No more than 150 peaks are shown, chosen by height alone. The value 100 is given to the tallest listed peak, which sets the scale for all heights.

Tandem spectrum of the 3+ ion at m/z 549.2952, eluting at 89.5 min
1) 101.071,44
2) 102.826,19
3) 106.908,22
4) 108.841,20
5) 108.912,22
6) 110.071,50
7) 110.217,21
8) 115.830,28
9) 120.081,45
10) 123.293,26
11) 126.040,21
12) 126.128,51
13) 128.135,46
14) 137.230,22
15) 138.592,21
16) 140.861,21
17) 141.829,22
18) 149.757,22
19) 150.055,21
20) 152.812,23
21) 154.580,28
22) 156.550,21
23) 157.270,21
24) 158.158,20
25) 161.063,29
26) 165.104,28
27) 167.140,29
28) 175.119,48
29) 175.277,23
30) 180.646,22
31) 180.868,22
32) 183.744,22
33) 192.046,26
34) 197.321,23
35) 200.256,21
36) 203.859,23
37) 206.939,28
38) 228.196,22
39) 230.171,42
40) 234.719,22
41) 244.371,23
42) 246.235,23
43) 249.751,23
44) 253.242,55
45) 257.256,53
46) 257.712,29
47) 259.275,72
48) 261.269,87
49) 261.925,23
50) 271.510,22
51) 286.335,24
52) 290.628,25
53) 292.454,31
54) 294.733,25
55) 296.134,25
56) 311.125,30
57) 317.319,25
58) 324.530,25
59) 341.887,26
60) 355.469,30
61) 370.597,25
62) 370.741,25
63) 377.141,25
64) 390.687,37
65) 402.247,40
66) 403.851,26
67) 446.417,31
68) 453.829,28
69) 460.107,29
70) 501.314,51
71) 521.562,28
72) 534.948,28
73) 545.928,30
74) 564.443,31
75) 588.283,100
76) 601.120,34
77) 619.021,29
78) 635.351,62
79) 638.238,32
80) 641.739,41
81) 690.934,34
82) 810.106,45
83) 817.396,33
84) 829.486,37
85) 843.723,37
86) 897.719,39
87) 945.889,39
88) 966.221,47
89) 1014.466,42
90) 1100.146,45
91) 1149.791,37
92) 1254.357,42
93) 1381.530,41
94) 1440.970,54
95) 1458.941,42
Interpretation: [+229.1629]-DNETQSQIVGGLR (prob. 0.90)
Modified residues: a TMT 6/10/11-plex tag on the N-terminus
Chemical formula: C65[13C]4H117N20[15N]O25
Theoretical neutral mass: 1644.8634 Da
Error: +0.2 ppm
Share of listed intensity explained: 17%
Bond coverage: 5 of 12
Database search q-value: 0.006
Protein: Talin (MGAL_10B081162, A0A8B6F0P5)
Measured neutral mass: 1644.864 Da
Residues the ladder does not order: D1-E3, T4-Q5, S6-I8, G10-L12
Peak assignments:
588.283: b3
501.314: y5
126.128: reporter ion
175.119: y1
128.135: reporter ion
101.071: immonium Q
1014.466: b7-H2O
230.171: intact tag
402.247: y4
829.486: y8
817.396: b5

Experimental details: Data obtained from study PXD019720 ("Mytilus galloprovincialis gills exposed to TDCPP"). Taxon: Mytilus galloprovincialis. Sample details: run type: fraction series; material: gills; mixed conditions: control, solvent control (acetone) and TDCPP 10 µg/L at 7 and 28 days; extract: high pH reversed-phase peptide fraction; fraction: fraction 2. The proteins underwent trypsin digestion. Instrument: LTQ Orbitrap Elite.